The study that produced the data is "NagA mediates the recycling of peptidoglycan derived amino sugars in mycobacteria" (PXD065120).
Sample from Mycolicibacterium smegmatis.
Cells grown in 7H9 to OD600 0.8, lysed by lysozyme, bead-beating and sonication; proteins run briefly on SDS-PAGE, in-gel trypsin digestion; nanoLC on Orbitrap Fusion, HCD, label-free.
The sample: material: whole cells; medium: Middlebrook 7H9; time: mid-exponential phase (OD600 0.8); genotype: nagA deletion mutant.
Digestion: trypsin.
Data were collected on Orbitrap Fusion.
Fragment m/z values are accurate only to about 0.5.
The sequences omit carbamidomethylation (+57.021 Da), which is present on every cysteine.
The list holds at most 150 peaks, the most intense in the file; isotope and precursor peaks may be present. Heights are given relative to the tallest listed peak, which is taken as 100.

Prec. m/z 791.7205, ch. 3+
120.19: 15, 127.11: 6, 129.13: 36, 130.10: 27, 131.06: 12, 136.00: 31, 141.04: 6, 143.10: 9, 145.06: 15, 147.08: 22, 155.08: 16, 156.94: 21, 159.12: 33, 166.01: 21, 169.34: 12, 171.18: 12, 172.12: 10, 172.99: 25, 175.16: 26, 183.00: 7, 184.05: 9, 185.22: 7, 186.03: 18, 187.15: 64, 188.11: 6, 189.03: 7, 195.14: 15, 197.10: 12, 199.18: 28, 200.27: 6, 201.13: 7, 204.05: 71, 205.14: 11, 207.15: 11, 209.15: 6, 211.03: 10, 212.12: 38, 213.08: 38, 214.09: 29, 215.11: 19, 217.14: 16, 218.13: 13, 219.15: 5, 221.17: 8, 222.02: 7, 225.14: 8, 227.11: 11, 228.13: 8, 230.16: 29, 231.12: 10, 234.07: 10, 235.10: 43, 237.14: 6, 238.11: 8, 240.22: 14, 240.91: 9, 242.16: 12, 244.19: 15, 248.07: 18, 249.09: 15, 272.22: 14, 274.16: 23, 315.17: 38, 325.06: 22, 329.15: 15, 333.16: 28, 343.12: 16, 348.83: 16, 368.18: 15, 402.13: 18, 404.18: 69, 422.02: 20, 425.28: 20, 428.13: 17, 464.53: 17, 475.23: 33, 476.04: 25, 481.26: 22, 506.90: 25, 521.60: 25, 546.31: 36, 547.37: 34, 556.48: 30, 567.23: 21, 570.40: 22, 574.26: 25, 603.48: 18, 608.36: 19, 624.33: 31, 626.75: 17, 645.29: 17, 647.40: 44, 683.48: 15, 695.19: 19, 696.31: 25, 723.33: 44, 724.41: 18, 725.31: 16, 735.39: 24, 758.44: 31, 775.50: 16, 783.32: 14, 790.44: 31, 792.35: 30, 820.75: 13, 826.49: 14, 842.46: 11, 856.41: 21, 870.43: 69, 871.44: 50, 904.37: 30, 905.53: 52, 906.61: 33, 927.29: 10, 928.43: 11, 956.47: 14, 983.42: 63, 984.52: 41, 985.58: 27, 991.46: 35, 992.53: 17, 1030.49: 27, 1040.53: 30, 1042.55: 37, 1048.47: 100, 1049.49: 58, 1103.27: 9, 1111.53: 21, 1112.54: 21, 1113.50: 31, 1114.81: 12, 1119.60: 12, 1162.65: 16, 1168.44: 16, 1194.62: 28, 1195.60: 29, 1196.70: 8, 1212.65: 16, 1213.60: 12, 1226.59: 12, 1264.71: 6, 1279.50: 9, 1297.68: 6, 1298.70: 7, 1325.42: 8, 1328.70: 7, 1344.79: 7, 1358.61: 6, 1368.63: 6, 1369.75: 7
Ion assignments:
* 147.08 = y(1) +K
* 204.05 = y(2) +G
* 333.16 = y(3) +E
* 404.18 = y(4) +A
* 475.23 = y(5) +A
* 546.31 = y(6) +A
* 647.40 = y(7) +T
* 775.50 = y(8) +Q
* 904.37 = y(9) +E
* 991.46 = y(10) +S
* 1048.47 = y(11) +G
* 696.31 = y(15)^2
* 567.23 = b(4)
* 624.33 = b(5) +G
* 723.33 = b(6) +V
* 870.43 = b(7) +F
* 983.42 = b(8) +I
* 1040.53 = b(9) +G
* 1111.53 = b(10) +A
* 556.48 = b(10)^2
* 1212.65 = b(11) +T
* 735.39 = b(14)^2 +LGS
* 129.13 = y(1)-18
* 905.53 = b(17)-18^2
* 402.13 = a(3)
* 120.19 = immonium F
* 159.12 = immonium W
* 724.41 = b(6) 13C
* 871.44 = b(7) 13C
* 984.52 = b(8) 13C
* 992.53 = y(10) 13C
* 1049.49 = y(11) 13C
* 1213.60 = b(11) 13C
Proposed peptide: DWQHGVFIGATLGSEQTAAAEGK (99%)
Modifications: none
Formula: C104H157N29O35
Theoretical neutral mass: 2372.1397 Da
Share of listed intensity explained: 38%
Bonds covered: 19 of 22
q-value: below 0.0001
Source protein: Phosphoenolpyruvate carboxykinase [GTP] (pckG, A0QP32)
Residues: 432-454
Protein's organism: Mycolicibacterium smegmatis
Stretches of unproven order: D1-H4